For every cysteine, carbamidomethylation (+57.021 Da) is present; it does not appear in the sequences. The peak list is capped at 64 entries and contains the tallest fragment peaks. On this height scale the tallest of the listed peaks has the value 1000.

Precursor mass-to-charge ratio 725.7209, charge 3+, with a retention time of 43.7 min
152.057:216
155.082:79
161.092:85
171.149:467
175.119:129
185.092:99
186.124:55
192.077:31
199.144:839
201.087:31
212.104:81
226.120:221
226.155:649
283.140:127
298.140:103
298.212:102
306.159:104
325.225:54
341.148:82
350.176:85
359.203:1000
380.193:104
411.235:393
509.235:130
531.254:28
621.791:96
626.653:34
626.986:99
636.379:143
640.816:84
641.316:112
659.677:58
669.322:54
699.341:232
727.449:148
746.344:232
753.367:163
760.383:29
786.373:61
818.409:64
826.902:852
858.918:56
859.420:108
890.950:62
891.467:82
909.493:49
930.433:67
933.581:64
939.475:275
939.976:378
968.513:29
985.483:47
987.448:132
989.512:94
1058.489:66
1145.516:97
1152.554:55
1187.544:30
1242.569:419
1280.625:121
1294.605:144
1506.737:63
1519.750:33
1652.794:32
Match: VVVPKPGAGKPSAGGSSPAGDPSR - high
PTMs: none
Molecular formula: C93H155N29O31
Calculated monoisotopic mass: 2174.1444 Da
Error: -1.6 ppm
Bonds covered: 14 of 23
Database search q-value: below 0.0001
Observed mass: 2174.141 Da
Matched peaks:
152.057:216 unassigned
155.082:79 PG internal
161.092:85 unassigned
171.149:467 a2
175.119:129 y1
185.092:99 PS internal
186.124:55 GK internal
192.077:31 unassigned
199.144:839 b2
201.087:31 unassigned
212.104:81 unassigned
226.120:221 PGA internal
226.155:649 PK internal
283.140:127 PGAG internal
298.140:103 unassigned
298.212:102 b3
306.159:104 unassigned
325.225:54 VPK internal
341.148:82 PAGD internal
350.176:85 y7++
359.203:1000 y3
380.193:104 unassigned
411.235:393 PGAGK internal
509.235:130 unassigned
531.254:28 y5
621.791:96 y14++
626.653:34 y21+++
626.986:99 unassigned
636.379:143 unassigned
640.816:84 unassigned
641.316:112 unassigned
659.677:58 y22+++
669.322:54 unassigned
699.341:232 y7
727.449:148 unassigned
746.344:232 unassigned
753.367:163 unassigned
760.383:29 unassigned
786.373:61 y8
818.409:64 unassigned
826.902:852 y19++
858.918:56 unassigned
859.420:108 unassigned
890.950:62 y20++
891.467:82 unassigned
909.493:49 unassigned
930.433:67 y10
933.581:64 b10
939.475:275 y21++
939.976:378 y21++ isotope
968.513:29 unassigned
985.483:47 unassigned
987.448:132 y11
989.512:94 unassigned
1058.489:66 y12
1145.516:97 y13
1152.554:55 unassigned
1187.544:30 unassigned
1242.569:419 y14
1280.625:121 unassigned
1294.605:144 unassigned
1506.737:63 unassigned
1519.750:33 unassigned
1652.794:32 y19

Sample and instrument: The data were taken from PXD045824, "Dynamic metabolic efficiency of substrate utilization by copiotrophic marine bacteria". The study's record names Alteromonas macleodii and Ruegeria pomeroyi DSS-3. Sample conditions: strain: DSS-3; material: cells; medium: glucose + acetate. The proteins underwent trypsin digestion. Instrument = Orbitrap Fusion.